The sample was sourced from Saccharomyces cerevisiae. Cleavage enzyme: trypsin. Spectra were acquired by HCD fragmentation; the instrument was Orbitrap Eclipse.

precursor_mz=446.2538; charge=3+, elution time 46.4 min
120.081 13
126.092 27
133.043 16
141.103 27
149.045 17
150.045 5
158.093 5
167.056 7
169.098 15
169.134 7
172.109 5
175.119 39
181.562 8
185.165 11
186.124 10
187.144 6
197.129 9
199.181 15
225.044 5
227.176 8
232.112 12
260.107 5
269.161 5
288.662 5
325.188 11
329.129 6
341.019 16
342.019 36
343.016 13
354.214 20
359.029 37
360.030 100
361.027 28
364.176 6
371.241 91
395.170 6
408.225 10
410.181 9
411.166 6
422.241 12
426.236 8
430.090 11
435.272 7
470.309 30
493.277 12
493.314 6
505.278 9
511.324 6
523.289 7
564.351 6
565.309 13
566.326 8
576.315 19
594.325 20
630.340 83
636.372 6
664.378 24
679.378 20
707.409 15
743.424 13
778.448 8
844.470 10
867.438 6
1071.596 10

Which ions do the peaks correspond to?
y1 +R at 175.12 | y3 +PV at 371.24 | y3++ at 186.12 | y4 +V at 470.31 | y5 +C(cam) at 630.34 | y6 +I at 743.42 | y7 +T at 844.47 | y9 +GK(ac) at 1071.60 | b2 +AP at 169.10 | b5 +PGK(ac) at 493.28 | b6 +T at 594.33 | b7 +I at 707.41 | b8 +C(cam) at 867.44 | y1-NH3 at 158.09 | b6-H2O at 576.32 | b6-H2O++ at 288.66 | a2 at 141.10 | a6 at 566.33 | VP-CO internal at 169.13 | VP internal at 197.13 | C(cam)V-CO internal at 232.11 | C(cam)V internal at 260.11 | PGK(ac) internal at 325.19 | PPGK(ac) internal at 422.24 | PGK(ac)T internal at 426.24 | PPGK(ac)T internal at 523.29 | PPGK(ac)TI internal at 636.37 | Imm-K(ac)-NH3 at 126.09 | Imm-C(cam) at 133.04

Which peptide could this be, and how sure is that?
APPGK(ac)TIC(cam)VPVR (98%)

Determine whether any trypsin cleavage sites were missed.
No missed sites.